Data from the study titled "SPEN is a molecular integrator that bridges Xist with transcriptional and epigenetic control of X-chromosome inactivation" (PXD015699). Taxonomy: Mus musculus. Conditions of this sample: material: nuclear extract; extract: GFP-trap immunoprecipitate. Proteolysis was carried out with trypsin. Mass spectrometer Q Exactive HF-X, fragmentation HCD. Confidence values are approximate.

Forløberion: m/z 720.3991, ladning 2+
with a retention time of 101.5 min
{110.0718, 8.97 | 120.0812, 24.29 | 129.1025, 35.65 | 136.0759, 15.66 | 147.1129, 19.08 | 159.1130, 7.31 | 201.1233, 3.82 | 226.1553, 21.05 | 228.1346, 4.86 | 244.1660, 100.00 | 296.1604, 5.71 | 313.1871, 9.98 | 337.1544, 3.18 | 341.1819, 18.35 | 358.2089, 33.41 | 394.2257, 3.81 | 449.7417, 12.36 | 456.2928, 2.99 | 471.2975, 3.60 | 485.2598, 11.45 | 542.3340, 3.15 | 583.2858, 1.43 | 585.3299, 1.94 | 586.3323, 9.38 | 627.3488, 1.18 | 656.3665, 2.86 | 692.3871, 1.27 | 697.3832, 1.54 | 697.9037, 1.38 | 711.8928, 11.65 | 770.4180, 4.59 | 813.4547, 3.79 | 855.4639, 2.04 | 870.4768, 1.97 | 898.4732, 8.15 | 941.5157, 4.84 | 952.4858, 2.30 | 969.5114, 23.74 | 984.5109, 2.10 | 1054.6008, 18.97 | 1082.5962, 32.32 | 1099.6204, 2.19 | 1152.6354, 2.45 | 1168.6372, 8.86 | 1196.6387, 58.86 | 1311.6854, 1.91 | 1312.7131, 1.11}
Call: SVLREANQAINPK
Posterior probability: 99%
Modifications: none | Error: -3.9 ppm | Cleavages seen: 10 of 12 | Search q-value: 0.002
Peaks accounted for: 147.1129 y1, 244.1660 y2, 358.2089 y3, 471.2975 y4, 542.3340 y5, 855.4639 y8, 984.5109 y9, 627.3488 y11(2+), 456.2928 b4, 585.3299 b5, 656.3665 b6, 770.4180 b7, 898.4732 b8, 449.7417 b8(2+), 969.5114 b9, 485.2598 b9(2+), 1082.5962 b10, 1196.6387 b11, 129.1025 y1-H2O, 226.1553 y2-H2O, 341.1819 y3-NH3, 952.4858 b9-NH3, 159.1130 a2, 870.4768 a8, 941.5157 a9, 1054.6008 a10, 1168.6372 a11, 711.8928 prec-NH3(2+), 228.1346 internal IN, 313.1871 internal QAI